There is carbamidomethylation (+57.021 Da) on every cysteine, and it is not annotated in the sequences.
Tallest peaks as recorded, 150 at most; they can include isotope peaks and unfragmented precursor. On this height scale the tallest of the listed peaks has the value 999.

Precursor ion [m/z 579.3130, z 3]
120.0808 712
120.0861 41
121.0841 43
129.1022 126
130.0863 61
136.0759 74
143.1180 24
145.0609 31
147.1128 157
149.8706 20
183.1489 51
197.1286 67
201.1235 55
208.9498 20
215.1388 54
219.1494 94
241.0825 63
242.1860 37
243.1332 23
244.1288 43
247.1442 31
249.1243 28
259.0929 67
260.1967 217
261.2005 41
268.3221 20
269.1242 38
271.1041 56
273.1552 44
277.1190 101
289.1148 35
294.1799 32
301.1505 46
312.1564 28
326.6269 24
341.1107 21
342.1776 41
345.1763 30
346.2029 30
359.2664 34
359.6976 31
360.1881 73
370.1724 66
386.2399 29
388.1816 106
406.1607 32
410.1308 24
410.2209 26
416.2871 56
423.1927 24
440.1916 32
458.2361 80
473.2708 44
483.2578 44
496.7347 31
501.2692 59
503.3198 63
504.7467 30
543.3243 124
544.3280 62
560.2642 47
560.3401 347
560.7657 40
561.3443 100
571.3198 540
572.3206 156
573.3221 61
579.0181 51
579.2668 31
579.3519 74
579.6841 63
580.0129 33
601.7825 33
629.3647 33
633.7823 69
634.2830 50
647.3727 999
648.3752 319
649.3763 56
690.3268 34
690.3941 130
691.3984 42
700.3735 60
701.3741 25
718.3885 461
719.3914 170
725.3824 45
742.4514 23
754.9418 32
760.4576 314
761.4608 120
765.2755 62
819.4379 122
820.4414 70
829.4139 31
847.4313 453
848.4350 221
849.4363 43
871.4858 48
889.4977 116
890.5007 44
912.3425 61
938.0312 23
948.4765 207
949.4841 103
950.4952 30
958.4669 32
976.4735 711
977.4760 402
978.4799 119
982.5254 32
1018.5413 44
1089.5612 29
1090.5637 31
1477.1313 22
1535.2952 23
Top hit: ERTALFEEISGSGVLK, firm, 99%
Modifications: none
Chemical formula: C76H126N20O26
Precursor error: +1.1 ppm
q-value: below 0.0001
From protein: Structural maintenance of chromosomes protein (LOC113502179, A0A7E5WFC3)
Position in protein: 162-177
Order not fixed by the main ion series: E1-A4
Ion assignments: 120.0808 is imm F, 121.0841 is imm F iso1, 129.1022 is y(1)-H2O, 130.0863 is y(1)-NH3, 145.0609 is internal SG, 147.1128 is y(1), 201.1235 is internal IS, 215.1388 is internal EI-CO, 241.0825 is internal EE-H2O, 242.1860 is y(2)-H2O, 243.1332 is internal EI, 244.1288 is internal SGV, 249.1243 is internal FE-CO, 259.0929 is internal EE, 260.1967 is y(2), 261.2005 is y(2) iso1, 269.1242 is b(2)-NH3, 277.1190 is internal FE, 289.1148 is internal SGSG, 301.1505 is internal GSGV, 345.1763 is internal ISGS, 359.2664 is y(3), 359.6976 is b(6)²⁺, 370.1724 is b(3)-NH3, 406.1607 is internal FEE, 416.2871 is y(4), 458.2361 is b(4), 503.3198 is y(5), 543.3243 is a(5), 544.3280 is a(5) iso1, 560.3401 is y(6), 561.3443 is y(6) iso1, 571.3198 is b(5), 572.3206 is b(5) iso1, 573.3221 is b(5) iso2, 629.3647 is y(7)-H2O, 647.3727 is y(7), 648.3752 is y(7) iso1, 649.3763 is y(7) iso2, 690.3941 is a(6), 691.3984 is a(6) iso1, 700.3735 is b(6)-H2O, 701.3741 is b(6)-H2O iso1, 718.3885 is b(6), 719.3914 is b(6) iso1, 742.4514 is y(8)-H2O, 760.4576 is y(8), 761.4608 is y(8) iso1, 819.4379 is a(7), 820.4414 is a(7) iso1, 829.4139 is b(7)-H2O, 847.4313 is b(7), 848.4350 is b(7) iso1, 849.4363 is b(7) iso2, 871.4858 is y(9)-H2O, 889.4977 is y(9), 890.5007 is y(9) iso1, 948.4765 is a(8), 949.4841 is a(8) iso1, 950.4952 is a(8) iso2, 958.4669 is b(8)-H2O, 976.4735 is b(8), 977.4760 is b(8) iso1, 978.4799 is b(8) iso2, 1018.5413 is y(10), 1089.5612 is b(9), 1090.5637 is b(9) iso1

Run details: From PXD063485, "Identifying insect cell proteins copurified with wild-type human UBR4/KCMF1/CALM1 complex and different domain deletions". The sample under study is from Trichoplusia ni. Sample conditions: strain: High Five cells; material: purified recombinant human UBR4/KCMF1/CALM1 complex with copurified insect proteins; extract: HisTrap affinity and size-exclusion purification. The protease here was trypsin. Setup: Orbitrap Exploris 480, HCD.